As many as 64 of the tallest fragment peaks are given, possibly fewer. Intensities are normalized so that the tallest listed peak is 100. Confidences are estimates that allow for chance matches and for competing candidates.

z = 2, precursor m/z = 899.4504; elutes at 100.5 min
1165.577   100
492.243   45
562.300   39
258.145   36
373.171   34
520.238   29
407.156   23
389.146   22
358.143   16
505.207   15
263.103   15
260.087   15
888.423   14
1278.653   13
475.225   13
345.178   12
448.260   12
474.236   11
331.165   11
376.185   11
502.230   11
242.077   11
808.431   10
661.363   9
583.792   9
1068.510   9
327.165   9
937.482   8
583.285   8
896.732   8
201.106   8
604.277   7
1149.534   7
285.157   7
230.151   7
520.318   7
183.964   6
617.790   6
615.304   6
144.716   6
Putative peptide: FDSGIIPMEFVNK[+42.0106]MK (confidence 0.98)
Chemical formula: C82H128N18O23S2; Precursor error: +1.2 ppm; Matched intensity: 81%; Organism: Homo sapiens
Marked peaks: y9 1165.577, a5 492.243, y4 562.300, int. SGI 258.145, int. DSGI 373.171, b5 520.238, b4 407.156, b4-H2O 389.146, int. PME 358.143, int. PMEF 505.207, b2 263.103, int. DSG 260.087, y10 1278.653, y3 448.260, int. EFV 376.185, b5-H2O 502.230, int. DSG-H2O 242.077, y6 808.431, y5 661.363, y9++ isotope 583.792, y8 1068.510, y7 937.482, y9++ 583.285, int. PMEFV 604.277, int. NK[+42.0106] 285.157, b6-H2O 615.304

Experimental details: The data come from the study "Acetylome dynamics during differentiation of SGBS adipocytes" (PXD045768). The sample analysed here came from Homo sapiens. Sample details: strain: SGBS; material: differentiating adipocytes (cells); treatment: adipogenic differentiation; extract: acetyl-lysine immunoaffinity enriched peptides. Proteolysis was carried out with trypsin. For these measurements the instrument was Q Exactive HF.